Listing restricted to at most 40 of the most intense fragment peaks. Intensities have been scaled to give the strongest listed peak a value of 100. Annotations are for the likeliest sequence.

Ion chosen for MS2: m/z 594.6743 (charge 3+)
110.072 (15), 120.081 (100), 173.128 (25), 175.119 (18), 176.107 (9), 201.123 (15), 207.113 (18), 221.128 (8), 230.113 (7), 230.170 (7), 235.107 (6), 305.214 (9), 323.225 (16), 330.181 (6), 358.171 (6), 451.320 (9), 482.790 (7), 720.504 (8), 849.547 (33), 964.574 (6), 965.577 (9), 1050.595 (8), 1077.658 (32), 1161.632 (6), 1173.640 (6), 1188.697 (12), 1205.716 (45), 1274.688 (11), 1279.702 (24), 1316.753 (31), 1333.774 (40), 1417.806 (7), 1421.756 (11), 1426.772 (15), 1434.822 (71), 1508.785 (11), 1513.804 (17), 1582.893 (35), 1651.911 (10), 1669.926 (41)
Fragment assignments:
175.119 → y1
720.504 → y3
849.547 → y4
964.574 → y5
482.790 → y5 2+
1077.658 → y6
1205.716 → y7
1333.774 → y8
1434.822 → y9
201.123 → b2
1188.697 → y7-NH3
1316.753 → y8-NH3
1417.806 → y9-NH3
330.181 → b3-H2O
173.128 → a2
207.113 → internal SF-CO
230.113 → internal TQ
235.107 → internal SF
358.171 → internal TQQ
120.081 → F immonium
305.214 → intact tag
First choice: LSFTQQIDELK[TMTpro]R
Estimated probability: 99%
Modified residues: a TMTpro tag on K11 | Formula: C73[13C]7H133N19[15N]2O24 | Bond coverage: 9 of 11 | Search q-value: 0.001 | Measured neutral mass: 1781.001 Da

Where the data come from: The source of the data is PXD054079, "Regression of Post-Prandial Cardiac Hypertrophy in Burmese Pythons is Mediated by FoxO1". The sample comes from Python bivittatus. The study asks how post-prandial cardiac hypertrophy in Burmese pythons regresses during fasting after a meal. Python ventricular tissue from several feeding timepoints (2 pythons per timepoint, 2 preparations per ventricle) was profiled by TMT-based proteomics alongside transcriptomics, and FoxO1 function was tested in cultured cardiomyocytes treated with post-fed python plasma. Sample conditions: material: heart ventricle tissue; mixed: pooled feeding timepoints (TMT multiplex). The digestion used trypsin. Measurements were performed with Q Exactive HF-X as the instrument. Fragments with a clear isotope pattern were recalculated as singly charged ions.